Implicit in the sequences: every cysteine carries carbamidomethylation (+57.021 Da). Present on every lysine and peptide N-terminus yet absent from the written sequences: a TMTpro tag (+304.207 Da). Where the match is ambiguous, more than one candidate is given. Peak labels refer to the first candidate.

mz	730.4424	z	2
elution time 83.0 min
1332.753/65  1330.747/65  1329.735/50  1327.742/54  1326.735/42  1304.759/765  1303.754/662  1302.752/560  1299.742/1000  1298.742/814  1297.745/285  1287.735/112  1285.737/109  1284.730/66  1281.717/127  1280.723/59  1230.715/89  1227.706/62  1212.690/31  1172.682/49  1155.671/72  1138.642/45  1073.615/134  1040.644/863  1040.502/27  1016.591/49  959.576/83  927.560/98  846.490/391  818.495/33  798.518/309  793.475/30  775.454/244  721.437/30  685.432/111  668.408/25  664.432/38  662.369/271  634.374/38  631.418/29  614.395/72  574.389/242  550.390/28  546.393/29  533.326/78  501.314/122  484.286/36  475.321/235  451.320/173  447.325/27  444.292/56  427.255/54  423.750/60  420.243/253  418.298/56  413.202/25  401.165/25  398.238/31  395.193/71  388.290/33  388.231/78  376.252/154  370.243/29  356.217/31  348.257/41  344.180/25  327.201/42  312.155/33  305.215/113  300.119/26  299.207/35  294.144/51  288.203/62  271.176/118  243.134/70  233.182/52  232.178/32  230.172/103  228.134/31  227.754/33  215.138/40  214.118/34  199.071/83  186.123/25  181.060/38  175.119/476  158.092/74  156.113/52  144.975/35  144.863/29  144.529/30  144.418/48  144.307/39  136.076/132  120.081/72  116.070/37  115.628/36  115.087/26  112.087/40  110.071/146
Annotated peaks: 112.087 = R-NH3 immonium; 158.092 = y1-NH3; 175.119 = y1; 214.118 = internal-GGV; 228.134 = internal-IGG; 271.176 = y2-NH3; 288.203 = y2; 305.215 = intact tag; 327.201 = internal-IGGV; 356.217 = internal-LEL; 370.243 = y3-NH3; 420.243 = b1; 427.255 = internal-LELA; 444.292 = y4; 484.286 = y5-NH3; 501.314 = y5; 533.326 = b2; 614.395 = y6; 634.374 = a3; 662.369 = b3; 668.408 = y7-NH3; 685.432 = y7; 721.437 = precursor-H2O(2+); 775.454 = b4; 798.518 = y8; 818.495 = a5; 846.490 = b5; 927.560 = y9; 959.576 = b6; 1016.591 = b7; 1040.644 = y10; 1073.615 = b8; 1172.682 = b9
Peptide matches:
1. DLELAIGGVLR (99%)
Monoisotopic mass: 1458.8731 Da
Error: -1.9 ppm
Share of listed intensity explained: 36%
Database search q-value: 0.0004
Protein match: Nuclear receptor coactivator 4 (NCOA4, Q13772)
Organism: Homo sapiens
Measured neutral mass: 1458.870 Da
Order not fixed by the main ion series: none

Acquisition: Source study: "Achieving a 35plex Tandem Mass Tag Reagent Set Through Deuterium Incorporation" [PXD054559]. The sample under study is from Homo sapiens. The sample: material: cells. Digestion enzyme: trypsin. Which fragmentation method? HCD.